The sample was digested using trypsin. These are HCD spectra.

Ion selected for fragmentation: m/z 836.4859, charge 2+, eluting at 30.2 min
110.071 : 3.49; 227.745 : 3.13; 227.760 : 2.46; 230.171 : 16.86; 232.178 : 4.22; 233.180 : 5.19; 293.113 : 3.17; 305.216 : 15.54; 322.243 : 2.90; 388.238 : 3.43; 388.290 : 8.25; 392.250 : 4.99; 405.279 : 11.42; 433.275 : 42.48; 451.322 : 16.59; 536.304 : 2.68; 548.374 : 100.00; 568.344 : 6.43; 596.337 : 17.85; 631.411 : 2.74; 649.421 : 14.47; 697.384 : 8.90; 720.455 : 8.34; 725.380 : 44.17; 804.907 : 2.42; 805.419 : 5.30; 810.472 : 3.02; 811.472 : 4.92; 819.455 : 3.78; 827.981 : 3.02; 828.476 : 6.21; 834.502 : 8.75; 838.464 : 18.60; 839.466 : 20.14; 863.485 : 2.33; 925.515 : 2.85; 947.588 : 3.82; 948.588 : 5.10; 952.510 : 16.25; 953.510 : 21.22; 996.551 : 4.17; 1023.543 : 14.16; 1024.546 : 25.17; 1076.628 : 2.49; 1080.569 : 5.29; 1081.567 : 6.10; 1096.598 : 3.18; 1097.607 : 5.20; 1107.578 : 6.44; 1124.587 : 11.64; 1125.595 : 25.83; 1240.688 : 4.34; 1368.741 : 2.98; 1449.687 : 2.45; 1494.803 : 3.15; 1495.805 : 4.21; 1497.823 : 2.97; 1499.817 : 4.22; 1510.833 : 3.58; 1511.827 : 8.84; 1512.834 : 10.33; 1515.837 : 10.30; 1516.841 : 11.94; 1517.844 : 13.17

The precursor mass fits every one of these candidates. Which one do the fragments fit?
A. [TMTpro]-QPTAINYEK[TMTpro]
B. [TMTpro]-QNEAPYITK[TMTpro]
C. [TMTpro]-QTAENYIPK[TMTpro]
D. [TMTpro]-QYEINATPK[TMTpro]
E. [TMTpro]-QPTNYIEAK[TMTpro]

D. Match counts for b and y ions: 2 for A, 2 for B, 4 for C, 14 for D and 2 for E.

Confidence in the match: 0.99
Peak labels:
293.113  internal-YE
305.216  cleaved tag
405.279  a1
433.275  b1
451.322  y1
548.374  y2
568.344  a2
596.337  b2
631.411  y3-H2O
649.421  y3
697.384  a3
720.455  y4
725.380  b3
810.472  a4
834.502  y5
838.464  b4
839.466  b4+i
947.588  y6
952.510  b5
1023.543  b6
1076.628  y7
1096.598  a7
1124.587  b7